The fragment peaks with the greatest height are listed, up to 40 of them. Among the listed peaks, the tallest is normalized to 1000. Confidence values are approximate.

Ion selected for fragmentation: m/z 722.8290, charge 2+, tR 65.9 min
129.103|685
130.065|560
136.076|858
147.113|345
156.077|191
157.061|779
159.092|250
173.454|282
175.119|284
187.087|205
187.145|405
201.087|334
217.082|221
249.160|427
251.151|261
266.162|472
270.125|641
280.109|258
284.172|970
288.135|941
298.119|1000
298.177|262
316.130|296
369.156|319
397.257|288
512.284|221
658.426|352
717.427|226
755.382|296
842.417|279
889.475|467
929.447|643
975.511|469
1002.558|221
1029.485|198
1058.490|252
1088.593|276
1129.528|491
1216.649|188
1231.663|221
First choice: EWAESSGWDIHK
How sure: very strong
Formula: C65H89N17O21 | Intensity explained: 52% | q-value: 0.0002 | From protein: site-specific DNA-methyltransferase (adenine-specific) (hsdM, D5RDS5) | Location: 63-74 | Protein's organism: Fusobacterium nucleatum
Peak assignments:
147.113 → y1+
284.172 → y2+
397.257 → y3+
512.284 → y4+
755.382 → y6+
842.417 → y7+
929.447 → y8+
1058.490 → y9+
1129.528 → y10+
316.130 → b2+
129.103 → y1-H2O+
266.162 → y2-H2O+
298.119 → b2-H2O+
369.156 → b3-H2O+
288.135 → a2+
201.087 → AE internal
217.082 → ES internal
251.151 → IH internal
159.092 → imm. W

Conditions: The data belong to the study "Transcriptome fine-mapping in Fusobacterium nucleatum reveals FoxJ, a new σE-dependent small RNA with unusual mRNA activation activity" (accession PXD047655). The biological material was derived from Fusobacterium nucleatum subsp. nucleatum ATCC 23726. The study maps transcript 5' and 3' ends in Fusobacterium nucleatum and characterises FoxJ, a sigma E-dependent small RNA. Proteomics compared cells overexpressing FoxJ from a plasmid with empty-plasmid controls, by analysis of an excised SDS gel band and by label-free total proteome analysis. Proteins were digested with trypsin. Instrument = Orbitrap Fusion; fragmentation = HCD.